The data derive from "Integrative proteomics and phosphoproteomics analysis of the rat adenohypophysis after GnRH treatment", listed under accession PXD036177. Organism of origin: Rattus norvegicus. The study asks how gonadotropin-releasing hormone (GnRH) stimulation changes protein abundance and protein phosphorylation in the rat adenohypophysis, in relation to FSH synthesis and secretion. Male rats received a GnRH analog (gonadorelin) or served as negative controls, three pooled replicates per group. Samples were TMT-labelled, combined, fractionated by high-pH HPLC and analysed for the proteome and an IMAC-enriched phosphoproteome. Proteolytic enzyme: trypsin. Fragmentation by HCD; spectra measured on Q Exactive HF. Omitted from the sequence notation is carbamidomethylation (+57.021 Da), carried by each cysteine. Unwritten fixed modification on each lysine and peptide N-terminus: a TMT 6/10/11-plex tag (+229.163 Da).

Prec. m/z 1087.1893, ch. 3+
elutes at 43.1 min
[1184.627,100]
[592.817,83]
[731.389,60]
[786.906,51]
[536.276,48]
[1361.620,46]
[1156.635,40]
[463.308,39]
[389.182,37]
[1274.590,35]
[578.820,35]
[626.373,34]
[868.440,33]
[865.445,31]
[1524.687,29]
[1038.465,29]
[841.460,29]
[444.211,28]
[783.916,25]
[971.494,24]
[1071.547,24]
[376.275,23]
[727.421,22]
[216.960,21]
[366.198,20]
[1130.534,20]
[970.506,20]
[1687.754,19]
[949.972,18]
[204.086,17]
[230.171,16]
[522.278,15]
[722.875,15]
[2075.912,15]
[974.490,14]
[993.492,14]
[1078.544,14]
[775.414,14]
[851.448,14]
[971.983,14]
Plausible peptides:
1. TREDGPWIPYQYYSGSCENTYSK (0.99)
Chemical formula: C140[13C]8H213N33[15N]2O46S
Calculated monoisotopic mass: 3258.5334 Da
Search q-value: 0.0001
Protein: Laminin subunit gamma-1 (Lamc1, F1MAA7)
Location: 164-186
Neutral mass: 3258.546 Da
Assigned peaks:
| m/z | ion |
|---|---|
| 230.171 | tag ion |
| 366.198 | b4++ |
| 376.275 | y1+ |
| 389.182 | int. PYQ |
| 463.308 | y2+ |
| 536.276 | b7++ |
| 592.817 | b8++ |
| 626.373 | y3+ |
| 722.875 | b10++ |
| 727.421 | y4+ |
| 731.389 | b4+ |
| 786.906 | b11++ |
| 841.460 | y5+ |
| 868.440 | b12++ |
| 949.972 | b13++ |
| 970.506 | y6+ |
| 993.492 | b14++ |
| 1038.465 | y15++ |
| 1071.547 | b7+ |
| 1130.534 | y7+ |
| 1156.635 | a8+ |
| 1184.627 | b8+ |
| 1274.590 | y9+ |
| 1361.620 | y10+ |
| 1524.687 | y11+ |
| 1687.754 | y12+ |
| 2075.912 | y15+ |